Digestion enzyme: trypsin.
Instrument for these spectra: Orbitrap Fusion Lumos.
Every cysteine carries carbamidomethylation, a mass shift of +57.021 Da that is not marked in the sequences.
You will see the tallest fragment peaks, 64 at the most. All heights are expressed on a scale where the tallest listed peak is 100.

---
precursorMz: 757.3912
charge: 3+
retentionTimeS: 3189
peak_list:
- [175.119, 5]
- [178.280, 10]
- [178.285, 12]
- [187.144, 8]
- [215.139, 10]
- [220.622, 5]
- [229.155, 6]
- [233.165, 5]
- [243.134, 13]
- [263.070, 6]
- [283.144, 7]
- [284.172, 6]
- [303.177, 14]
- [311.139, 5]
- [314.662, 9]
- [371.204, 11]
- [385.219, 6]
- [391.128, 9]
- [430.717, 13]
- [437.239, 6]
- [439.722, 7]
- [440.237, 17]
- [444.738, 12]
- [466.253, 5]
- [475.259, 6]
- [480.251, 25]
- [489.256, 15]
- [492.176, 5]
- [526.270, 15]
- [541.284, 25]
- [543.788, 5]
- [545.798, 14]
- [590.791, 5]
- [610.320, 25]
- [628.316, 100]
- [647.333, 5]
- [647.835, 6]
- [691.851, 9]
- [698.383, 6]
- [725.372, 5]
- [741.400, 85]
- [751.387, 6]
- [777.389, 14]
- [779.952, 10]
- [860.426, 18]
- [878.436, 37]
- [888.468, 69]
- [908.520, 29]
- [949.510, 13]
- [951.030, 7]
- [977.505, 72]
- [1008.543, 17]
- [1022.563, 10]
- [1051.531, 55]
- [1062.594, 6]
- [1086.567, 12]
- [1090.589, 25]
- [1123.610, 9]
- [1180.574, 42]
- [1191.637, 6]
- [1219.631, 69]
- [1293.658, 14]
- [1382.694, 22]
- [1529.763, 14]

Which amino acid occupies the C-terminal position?
It is arginine (R).

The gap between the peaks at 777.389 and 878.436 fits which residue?
The separation is 101.047, consistent with threonine (T) at residue mass 101.048.

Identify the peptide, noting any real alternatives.
SSFREGLTVLEYFISTHGAR 99%

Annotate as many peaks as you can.
628.316 -> y6, 741.400 -> y7, 977.505 -> b9, 1219.631 -> b11, 888.468 -> y8, 1051.531 -> y9, 1180.574 -> y10, 878.436 -> b8, 1090.589 -> b10, 610.320 -> b11²⁺, 541.284 -> y5, 480.251 -> b9-H2O²⁺, 1382.694 -> b12, 860.426 -> b8-H2O, 440.237 -> y4, 489.256 -> b9²⁺, 526.270 -> y9²⁺, 1529.763 -> b13, 1293.658 -> y11, 545.798 -> b10²⁺, 303.177 -> y3, 777.389 -> b7, 430.717 -> b8-H2O²⁺, 949.510 -> a9, 243.134 -> int. LE, 444.738 -> y8²⁺, 371.204 -> y7²⁺, 215.139 -> int. LT, 314.662 -> y6²⁺, 691.851 -> b12²⁺, 187.144 -> int. LT-CO, 283.144 -> int. YF-CO, 439.722 -> b8²⁺, 751.387 -> precursor-H2O³⁺, 647.835 -> y11²⁺ iso1, 1191.637 -> a11, 1062.594 -> a10, 647.333 -> y11²⁺, 175.119 -> y1, 311.139 -> int. YF, 220.622 -> y4²⁺, 590.791 -> y10²⁺

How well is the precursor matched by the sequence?
+1.2 ppm, based on a calculated m/z of 757.3903.